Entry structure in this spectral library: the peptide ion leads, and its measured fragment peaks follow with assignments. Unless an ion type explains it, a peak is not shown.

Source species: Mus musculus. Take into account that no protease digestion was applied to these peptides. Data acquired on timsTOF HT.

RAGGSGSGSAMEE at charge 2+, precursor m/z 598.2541
259.09 28 y2-H2O
261.09 13 internal ME
277.10 14 y2
332.13 5 internal AME
350.16 12 b9-H2O^2
359.17 6 b9^2
385.68 32 b10-H2O^2
390.13 9 y3-H2O
394.69 14 b10^2
408.14 17 y3
451.21 2 b11-H2O^2
460.21 12 b11^2
479.18 3 y4
486.24 6 b6
515.72 7 b12-H2O^2
524.73 15 b12^2
545.28 2 a7
556.24 2 b7-NH3
573.27 10 b7
630.30 10 b8
689.33 4 a9
699.32 13 b9-H2O
717.33 29 b9
760.37 17 a10
770.35 3 b10-H2O
788.37 100 b10
891.41 13 a11
901.39 2 b11-H2O
919.41 62 b11
1048.45 15 b12
Chance of being right: 99%

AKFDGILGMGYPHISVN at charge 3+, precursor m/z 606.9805
399.22 8 internal DGIL
462.24 7 b4
519.26 20 b5
568.29 13 b11-H2O^2
569.30 13 y5
601.31 7 prec-NH3^3
632.34 76 b6
666.36 100 y6
717.43 11 a7
745.43 7 b7
794.40 10 b15^2
802.44 66 b8
829.42 15 y7
834.94 24 b16-H2O^2
843.94 16 b16^2
868.43 6 y8-H2O
886.44 55 y8
990.50 12 b10
1074.49 7 y10
Chance of being right: 99%